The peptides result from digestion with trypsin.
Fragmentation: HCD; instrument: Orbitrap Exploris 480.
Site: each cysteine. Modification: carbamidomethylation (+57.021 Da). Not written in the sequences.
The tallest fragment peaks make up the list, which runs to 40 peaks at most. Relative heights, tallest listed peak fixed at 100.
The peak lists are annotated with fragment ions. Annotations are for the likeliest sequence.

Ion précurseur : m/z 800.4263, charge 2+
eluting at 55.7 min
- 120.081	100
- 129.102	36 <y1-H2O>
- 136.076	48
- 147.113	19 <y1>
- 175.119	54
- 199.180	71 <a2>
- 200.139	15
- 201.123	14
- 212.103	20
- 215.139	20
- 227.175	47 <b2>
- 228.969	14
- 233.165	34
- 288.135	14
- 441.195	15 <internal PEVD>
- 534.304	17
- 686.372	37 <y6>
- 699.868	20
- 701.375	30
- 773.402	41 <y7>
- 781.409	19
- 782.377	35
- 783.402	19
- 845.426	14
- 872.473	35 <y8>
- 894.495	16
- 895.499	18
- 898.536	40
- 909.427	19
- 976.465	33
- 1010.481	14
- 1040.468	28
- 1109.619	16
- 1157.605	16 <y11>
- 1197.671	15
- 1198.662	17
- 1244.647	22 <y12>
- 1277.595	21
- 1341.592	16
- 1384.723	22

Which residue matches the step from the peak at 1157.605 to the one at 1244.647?
The difference is 87.042, which corresponds to serine (S), residue mass 87.032.

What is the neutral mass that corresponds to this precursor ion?
1598.838 Da, from (m/z − 1.00728) × 2.

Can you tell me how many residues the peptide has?
The peptide has 15 residues.

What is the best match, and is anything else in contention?
LLESN(deam)GIVSPEVDVK [95%]

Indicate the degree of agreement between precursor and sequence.
Calculation gives m/z 800.4274, hence an error of -1.4 ppm.

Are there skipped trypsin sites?
Count: 0.